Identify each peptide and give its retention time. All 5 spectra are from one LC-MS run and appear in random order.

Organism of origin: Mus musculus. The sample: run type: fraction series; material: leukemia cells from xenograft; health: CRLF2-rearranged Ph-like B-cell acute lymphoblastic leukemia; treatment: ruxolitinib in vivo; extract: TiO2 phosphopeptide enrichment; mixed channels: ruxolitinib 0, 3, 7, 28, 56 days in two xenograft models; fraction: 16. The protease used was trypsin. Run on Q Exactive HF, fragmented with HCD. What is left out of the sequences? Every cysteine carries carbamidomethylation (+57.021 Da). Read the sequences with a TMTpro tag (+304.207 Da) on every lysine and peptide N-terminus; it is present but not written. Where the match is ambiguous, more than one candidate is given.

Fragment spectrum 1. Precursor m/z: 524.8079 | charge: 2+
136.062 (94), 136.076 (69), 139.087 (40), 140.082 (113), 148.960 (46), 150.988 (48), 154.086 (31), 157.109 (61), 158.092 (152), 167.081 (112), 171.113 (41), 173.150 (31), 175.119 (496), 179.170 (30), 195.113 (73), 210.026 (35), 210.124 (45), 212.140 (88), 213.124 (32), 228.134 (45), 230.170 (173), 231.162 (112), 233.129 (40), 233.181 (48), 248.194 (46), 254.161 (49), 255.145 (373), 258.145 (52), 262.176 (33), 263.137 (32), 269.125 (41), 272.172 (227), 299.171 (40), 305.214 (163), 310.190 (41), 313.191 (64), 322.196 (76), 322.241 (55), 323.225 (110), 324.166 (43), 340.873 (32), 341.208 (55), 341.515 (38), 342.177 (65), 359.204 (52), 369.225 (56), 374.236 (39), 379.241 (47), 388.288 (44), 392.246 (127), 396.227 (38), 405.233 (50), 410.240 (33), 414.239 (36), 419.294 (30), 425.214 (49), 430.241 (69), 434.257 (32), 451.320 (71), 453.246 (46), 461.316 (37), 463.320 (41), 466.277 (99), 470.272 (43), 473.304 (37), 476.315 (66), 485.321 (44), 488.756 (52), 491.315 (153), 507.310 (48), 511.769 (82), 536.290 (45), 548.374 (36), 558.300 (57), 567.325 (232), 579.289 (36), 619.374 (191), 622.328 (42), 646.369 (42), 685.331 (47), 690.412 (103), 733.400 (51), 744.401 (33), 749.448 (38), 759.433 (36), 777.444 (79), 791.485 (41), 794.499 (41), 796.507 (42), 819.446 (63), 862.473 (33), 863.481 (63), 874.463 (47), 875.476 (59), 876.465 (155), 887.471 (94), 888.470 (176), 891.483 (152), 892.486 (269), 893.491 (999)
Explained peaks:
ion	m/z
y1-H2O	157.109
y1-NH3	158.092
y1	175.119
y2-H2O	254.161
y2-NH3	255.145
y2	272.172
int(VQA)	299.171
whole tag	305.214
y3-NH3	342.177
y3	359.204
b1	392.246
y4	430.241
a2	463.320
b2-H2O	473.304
b2	491.315
y5	558.300
b3	619.374
b4	690.412
a5	749.448
b5-H2O	759.433
b5	777.444
Top candidate: SVQASPR [high]
Retention time: 16.0 min

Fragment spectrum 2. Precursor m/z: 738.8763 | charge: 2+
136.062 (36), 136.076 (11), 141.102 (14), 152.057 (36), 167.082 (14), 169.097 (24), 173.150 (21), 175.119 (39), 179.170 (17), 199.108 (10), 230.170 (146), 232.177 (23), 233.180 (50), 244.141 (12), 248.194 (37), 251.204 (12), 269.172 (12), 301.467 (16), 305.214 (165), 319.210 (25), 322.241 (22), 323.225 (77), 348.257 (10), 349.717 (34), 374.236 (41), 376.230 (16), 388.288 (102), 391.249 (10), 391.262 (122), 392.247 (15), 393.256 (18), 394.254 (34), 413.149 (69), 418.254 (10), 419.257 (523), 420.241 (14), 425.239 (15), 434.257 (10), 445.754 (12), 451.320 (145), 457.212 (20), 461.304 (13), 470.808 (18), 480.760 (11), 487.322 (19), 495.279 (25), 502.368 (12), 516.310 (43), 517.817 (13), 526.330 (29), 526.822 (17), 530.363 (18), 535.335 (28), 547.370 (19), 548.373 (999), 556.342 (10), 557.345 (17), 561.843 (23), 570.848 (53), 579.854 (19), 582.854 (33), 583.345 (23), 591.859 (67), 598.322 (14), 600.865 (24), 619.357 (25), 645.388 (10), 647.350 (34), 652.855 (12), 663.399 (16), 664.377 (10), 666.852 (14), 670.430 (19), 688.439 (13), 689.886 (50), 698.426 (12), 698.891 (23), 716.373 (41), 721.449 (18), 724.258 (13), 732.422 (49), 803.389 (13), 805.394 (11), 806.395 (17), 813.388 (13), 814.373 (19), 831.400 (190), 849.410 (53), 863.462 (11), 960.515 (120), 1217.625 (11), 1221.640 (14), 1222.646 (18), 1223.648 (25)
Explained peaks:
ion	m/z
whole tag	305.214
a1	391.262
b1	419.257
y1	451.320
y6-H3PO4(2+)	480.760
b2	516.310
y2-H2O	530.363
y2	548.373
a3	619.357
y3-H2O	645.388
b3	647.350
y3	663.399
parent-H3PO4(2+)	689.886
b4-H3PO4	716.373
y4-H3PO4	732.422
b5-H3PO4	831.400
y5-H3PO4	863.462
y6-H3PO4	960.515
Top candidate: NPMS[+79.9663]DPK [high]
Retention time: 39.5 min

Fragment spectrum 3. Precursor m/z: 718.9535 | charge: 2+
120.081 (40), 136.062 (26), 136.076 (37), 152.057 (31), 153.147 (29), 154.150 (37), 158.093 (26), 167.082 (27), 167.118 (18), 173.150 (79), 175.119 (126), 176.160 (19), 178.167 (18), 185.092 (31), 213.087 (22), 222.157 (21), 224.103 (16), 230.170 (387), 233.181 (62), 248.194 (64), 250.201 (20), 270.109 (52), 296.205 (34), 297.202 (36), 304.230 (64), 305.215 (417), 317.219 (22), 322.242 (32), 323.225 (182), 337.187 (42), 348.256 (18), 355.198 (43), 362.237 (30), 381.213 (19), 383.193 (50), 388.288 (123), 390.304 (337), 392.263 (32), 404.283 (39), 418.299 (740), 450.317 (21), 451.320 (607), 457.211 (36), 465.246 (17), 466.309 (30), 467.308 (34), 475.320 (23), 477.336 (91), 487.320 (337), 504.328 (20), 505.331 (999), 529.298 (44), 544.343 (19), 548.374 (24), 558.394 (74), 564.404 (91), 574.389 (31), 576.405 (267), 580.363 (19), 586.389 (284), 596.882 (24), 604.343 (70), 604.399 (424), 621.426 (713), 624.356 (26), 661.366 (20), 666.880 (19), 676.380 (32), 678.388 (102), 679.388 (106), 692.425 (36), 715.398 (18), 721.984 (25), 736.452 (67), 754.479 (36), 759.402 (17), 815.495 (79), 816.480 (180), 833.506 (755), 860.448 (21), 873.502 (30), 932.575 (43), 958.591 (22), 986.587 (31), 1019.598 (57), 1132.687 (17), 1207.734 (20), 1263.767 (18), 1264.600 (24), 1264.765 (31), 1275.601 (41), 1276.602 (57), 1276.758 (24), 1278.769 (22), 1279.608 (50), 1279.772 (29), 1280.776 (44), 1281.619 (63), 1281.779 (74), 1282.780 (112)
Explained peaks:
ion	m/z
int(PD-CO)	185.092
int(PD)	213.087
int(PDG)	270.109
whole tag	305.215
int(PDGL)	383.193
a1	390.304
b1	418.299
y1	451.320
a2	477.336
b2-H2O	487.320
b2	505.331
y2	564.404
a3	576.405
b3-H2O	586.389
b3	604.399
y3	621.426
y4	736.452
y5-H2O	815.495
b5	816.480
y5	833.506
b6	873.502
y6	932.575
a7	958.591
b7	986.587
y7	1019.598
Top candidate: LSVPDGLK [high]
Retention time: 82.3 min

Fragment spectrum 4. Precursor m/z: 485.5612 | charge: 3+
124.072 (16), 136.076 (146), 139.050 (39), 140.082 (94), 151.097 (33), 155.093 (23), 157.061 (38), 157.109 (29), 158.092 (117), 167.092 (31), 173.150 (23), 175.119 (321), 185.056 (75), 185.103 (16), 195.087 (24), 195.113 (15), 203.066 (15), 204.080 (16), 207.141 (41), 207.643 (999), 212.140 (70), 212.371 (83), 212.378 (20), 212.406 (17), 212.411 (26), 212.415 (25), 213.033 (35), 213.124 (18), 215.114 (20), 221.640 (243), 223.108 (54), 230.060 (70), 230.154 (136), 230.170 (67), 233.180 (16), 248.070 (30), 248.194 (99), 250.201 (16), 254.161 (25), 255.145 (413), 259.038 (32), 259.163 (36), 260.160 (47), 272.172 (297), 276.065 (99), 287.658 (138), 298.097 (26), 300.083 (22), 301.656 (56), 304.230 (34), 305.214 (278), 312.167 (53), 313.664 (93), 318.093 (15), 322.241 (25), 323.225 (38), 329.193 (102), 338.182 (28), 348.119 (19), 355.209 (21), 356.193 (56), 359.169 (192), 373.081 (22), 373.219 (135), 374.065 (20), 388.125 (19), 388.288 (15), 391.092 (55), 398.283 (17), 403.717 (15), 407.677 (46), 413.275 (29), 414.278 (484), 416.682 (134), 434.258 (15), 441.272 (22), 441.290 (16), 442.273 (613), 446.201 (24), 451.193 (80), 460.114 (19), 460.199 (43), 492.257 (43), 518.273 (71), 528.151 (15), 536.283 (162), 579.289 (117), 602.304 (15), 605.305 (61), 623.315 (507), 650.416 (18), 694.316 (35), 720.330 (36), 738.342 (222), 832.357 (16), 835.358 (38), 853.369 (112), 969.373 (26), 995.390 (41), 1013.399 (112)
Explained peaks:
ion	m/z
imm. Y	136.076
y1-H2O	157.109
y1-NH3	158.092
y1	175.119
int(DS-H2O)	185.056
int(DS)	203.066
b1(2+)	221.640
int(CD-CO)	248.070
y2-H2O	254.161
y2-NH3	255.145
y2	272.172
int(CD)	276.065
int(DDS-H2O)	300.083
b2(2+)	301.656
whole tag	305.214
int(DDS)	318.093
y3-H2O	355.209
y3-NH3	356.193
b3(2+)	359.169
y3	373.219
int(CDD)	391.092
b4-H2O(2+)	407.677
a1	414.278
b4(2+)	416.682
b1	442.273
b5-H2O(2+)	451.193
b5(2+)	460.199
y4-H2O	518.273
y4	536.283
b2	602.304
y5-H2O	605.305
y5	623.315
y6-H2O	720.330
y6	738.342
b4	832.357
y7-H2O	835.358
y7	853.369
y8-H2O	995.390
y8	1013.399
Top candidate: HCDDSYTPR [high]
Retention time: 17.3 min

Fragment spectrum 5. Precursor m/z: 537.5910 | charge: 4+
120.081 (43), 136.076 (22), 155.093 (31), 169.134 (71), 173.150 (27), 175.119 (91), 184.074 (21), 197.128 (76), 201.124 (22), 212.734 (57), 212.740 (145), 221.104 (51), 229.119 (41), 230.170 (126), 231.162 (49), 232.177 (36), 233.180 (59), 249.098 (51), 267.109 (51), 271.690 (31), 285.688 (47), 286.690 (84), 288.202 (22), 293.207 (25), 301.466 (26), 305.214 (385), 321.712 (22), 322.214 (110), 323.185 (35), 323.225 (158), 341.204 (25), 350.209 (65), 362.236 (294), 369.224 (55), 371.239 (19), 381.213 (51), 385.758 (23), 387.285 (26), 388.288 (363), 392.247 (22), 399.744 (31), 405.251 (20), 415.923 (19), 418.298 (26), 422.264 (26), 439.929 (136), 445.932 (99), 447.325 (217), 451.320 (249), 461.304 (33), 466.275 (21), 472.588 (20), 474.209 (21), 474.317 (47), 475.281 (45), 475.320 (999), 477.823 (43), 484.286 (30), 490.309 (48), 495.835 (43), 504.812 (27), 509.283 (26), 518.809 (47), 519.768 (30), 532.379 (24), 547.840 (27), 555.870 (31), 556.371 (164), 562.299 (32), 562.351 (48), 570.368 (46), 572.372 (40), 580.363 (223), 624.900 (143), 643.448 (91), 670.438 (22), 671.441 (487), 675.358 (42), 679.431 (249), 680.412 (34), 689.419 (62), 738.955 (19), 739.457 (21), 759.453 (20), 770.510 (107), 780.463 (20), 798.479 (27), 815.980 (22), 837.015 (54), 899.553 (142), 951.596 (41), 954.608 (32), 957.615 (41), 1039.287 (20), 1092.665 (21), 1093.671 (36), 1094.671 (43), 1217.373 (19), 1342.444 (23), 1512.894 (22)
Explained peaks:
ion	m/z
int(PV-CO)	169.134
int(PV)	197.128
int(VE-CO)	201.124
int(VE)	229.119
int(EH-H2O)	249.098
int(EH)	267.109
whole tag	305.214
b1	362.236
a2	447.325
y1	451.320
b2	475.320
b8(3+)	490.309
b7(2+)	518.809
int(KV)	532.379
y4(2+)	556.371
int(PVVEH)	562.299
y2-H2O	562.351
int(HK)	570.368
b3	572.372
y2	580.363
y5(2+)	624.900
a4	643.448
b4	671.441
y3	679.431
y6-H2O(2+)	680.412
y6(2+)	689.419
y7(2+)	738.955
y7(2+) M+1	739.457
b5	770.510
int(VEHK)	798.479
y9(2+)	837.015
b6	899.553
Top candidate: GIPVVEHKVEK [high]
Retention time: 95.2 min